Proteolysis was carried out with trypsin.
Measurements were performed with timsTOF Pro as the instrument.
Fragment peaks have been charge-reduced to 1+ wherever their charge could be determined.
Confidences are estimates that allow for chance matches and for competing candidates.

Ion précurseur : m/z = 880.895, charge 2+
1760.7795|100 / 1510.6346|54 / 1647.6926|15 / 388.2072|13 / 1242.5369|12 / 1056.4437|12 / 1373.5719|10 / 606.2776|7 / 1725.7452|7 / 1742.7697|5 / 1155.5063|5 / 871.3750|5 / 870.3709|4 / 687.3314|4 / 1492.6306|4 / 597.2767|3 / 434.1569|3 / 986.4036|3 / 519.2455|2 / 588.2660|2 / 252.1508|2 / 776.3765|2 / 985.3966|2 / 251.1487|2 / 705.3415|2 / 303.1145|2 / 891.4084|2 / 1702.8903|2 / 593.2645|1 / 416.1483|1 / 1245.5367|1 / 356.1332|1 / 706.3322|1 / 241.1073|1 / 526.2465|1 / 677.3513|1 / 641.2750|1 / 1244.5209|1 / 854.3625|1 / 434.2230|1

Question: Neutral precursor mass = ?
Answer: 1759.775 Da, which is the difference m/z − 1.00728 multiplied by 2.

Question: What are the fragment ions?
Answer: 251.1487 b2 | 388.2072 b3 | 519.2455 b4 | 588.2660 b5-H2O | 597.2767 y4 | 606.2776 b5 | 677.3513 a6 | 687.3314 b6-H2O | 705.3415 b6 | 776.3765 b7 | 870.3709 y7 | 871.3750 y7 isotope | 891.4084 b8 | 985.3966 y8 | 1056.4437 y9 | 1155.5063 y10 | 1242.5369 y11 | 1373.5719 y12 | 1492.6306 y13-H2O | 1510.6346 y13 | 1647.6926 y14 | 1760.7795 precursor

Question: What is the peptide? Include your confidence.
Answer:
1) LHHMSVADSGEYVC[Carbamidomethyl]R [99%]

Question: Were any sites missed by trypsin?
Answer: Count: 0.

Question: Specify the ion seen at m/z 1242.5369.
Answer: The identity of the m/z 1242.5369 peak is y11: the last 11 residues (SVADSGEYVCR), charge 1+.

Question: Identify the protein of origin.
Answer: Basement membrane-specific heparan sulfate proteoglycan core protein (Hspg2, Q05793), residues 2008 to 2022.

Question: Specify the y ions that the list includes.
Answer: y4, y7, y8, y9, y10, y11, y12, y13 and y14.